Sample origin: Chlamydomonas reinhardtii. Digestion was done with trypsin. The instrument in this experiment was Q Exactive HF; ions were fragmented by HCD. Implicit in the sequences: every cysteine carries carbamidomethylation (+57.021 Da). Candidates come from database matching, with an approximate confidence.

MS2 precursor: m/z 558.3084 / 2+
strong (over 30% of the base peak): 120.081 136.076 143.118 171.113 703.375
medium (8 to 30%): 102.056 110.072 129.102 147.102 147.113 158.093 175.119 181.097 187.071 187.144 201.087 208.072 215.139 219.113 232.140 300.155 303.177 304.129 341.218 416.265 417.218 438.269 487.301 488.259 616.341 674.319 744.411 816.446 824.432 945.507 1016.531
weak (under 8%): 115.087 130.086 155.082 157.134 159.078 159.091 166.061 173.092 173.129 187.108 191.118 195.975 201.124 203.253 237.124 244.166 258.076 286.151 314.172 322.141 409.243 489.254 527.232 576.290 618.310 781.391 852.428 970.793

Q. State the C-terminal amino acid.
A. Arginine, written R.

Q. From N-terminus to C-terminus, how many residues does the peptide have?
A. 11 residues.

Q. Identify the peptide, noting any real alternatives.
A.
* VAELSEALAGR (very strong)

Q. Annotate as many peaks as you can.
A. {"b2": 171.113, "y7": 703.375, "a2": 143.118, "y8": 816.446, "y9": 945.507, "b3": 300.155, "y5": 487.301, "y1": 175.119, "y6": 616.341, "y3": 303.177, "y2": 232.140, "E immonium": 102.056, "y10": 1016.531, "y4": 416.265, "y1-17": 158.093, "y3-17": 286.151, "int(AEL)": 314.172}

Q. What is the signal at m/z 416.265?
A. For m/z 416.265, the assignment is y4: the last 4 residues (LAGR), charge 1+.